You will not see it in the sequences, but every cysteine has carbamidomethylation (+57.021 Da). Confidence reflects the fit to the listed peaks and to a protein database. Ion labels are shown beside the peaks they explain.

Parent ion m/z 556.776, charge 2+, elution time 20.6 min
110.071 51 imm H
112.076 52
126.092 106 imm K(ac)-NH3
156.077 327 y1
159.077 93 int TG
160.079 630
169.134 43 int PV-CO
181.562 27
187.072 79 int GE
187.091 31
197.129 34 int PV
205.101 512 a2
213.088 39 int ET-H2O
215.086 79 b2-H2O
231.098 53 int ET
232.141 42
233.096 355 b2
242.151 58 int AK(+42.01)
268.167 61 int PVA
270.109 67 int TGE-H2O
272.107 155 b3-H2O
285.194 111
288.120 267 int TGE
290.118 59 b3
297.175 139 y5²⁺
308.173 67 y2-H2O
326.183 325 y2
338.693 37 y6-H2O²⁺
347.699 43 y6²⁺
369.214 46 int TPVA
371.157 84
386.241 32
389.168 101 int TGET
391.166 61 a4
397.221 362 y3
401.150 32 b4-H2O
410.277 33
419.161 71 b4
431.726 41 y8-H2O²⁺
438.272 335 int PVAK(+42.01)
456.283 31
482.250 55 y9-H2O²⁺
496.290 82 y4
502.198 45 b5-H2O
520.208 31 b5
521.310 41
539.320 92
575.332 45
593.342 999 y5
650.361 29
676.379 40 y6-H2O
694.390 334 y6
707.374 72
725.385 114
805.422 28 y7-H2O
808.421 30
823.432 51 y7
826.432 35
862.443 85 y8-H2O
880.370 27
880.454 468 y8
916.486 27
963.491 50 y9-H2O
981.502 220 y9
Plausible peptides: {"MTGETPVAK(+42.01)H": 0.99}
Mods: acetylation on K9
Formula: C47H77N13O16S
Intensity explained: 81%
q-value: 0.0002
From protein: Citrate/oxoglutarate carrier protein (YHM2, Q04013)
Residues whose order the peaks leave open: none

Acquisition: The biological source of the sample is Saccharomyces cerevisiae. Conditions of this sample: material: cells; medium: medium lacking leucine and uracil. Protease: trypsin. Spectra were recorded on Orbitrap Eclipse using HCD fragmentation.